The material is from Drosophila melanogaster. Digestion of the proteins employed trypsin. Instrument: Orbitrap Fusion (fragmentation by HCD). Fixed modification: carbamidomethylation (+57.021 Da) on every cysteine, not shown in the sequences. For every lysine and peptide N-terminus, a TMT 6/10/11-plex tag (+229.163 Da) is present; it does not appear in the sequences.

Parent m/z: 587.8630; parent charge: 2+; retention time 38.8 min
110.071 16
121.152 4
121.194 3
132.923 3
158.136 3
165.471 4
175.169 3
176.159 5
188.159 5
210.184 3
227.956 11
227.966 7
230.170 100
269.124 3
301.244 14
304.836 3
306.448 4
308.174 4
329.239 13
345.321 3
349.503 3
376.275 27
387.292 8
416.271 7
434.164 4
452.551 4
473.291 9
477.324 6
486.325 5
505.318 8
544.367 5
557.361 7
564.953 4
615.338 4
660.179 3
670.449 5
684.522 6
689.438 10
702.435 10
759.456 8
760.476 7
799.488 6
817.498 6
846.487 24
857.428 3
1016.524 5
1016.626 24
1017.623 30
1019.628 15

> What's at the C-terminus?
Lysine, symbol K.

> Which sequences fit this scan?
1. VSGPQTK	confident, 98%

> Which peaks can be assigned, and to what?
y1 376.275 | y2 477.324 | y4 702.435 | y5 759.456 | y6 846.487 | b1 329.239 | b2 416.271 | b3 473.291 | a1 301.244 | whole tag 230.170

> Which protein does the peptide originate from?
RE57978p (Dmel\CG18528, Q9VC87), residues 42 to 48.

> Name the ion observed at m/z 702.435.
Peak at m/z 702.435, assigned y4: the last 4 residues (PQTK), charge 1+.